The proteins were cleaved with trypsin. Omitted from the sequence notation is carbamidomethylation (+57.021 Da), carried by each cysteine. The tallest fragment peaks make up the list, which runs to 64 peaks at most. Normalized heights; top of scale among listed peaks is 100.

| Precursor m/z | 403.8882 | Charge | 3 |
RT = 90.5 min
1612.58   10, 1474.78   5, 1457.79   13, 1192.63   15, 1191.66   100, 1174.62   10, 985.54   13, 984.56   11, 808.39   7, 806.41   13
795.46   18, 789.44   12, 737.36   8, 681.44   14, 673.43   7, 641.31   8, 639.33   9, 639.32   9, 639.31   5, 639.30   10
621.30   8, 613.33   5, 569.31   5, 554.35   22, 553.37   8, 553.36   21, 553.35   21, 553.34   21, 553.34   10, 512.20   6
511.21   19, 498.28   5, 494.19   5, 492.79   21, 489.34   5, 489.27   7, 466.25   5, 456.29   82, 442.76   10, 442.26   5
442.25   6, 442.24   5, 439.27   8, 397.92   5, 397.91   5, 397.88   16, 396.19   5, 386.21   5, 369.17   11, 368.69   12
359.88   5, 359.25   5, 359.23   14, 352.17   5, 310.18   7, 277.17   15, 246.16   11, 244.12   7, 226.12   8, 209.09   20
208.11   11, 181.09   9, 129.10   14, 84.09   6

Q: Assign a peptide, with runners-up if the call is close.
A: QPTSDKPPIAR, very strong

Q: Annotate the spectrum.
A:
m/z 208.11: b2-H2O
m/z 209.09: b2-NH3
m/z 226.12: b2
m/z 246.16: y2
m/z 277.17: y5++
m/z 359.23: y3
m/z 369.17: b7-NH3++
m/z 396.19: b4-H2O
m/z 439.27: y4-NH3
m/z 442.26: y8++
m/z 456.29: y4
m/z 492.79: y9++
m/z 511.21: b5-H2O
m/z 512.20: b5-NH3
m/z 553.34: y5
m/z 639.31: b6-H2O
m/z 681.44: y6
m/z 737.36: b7-NH3
m/z 984.56: y9

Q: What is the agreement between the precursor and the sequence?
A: Error in ppm: -7.1 (calculated m/z 403.8911).

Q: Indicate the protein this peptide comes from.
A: tRNA 2-thiocytidine(32) synthetase TtcA (B0X69_00150, A0A4Y4XCN1, Helicobacter pylori), residues 202 to 212; the same sequence is also encoded elsewhere (other genes: 24).

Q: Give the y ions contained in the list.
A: y2, y3, y4, y5, y6, y8 and y9.

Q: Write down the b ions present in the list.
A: b2.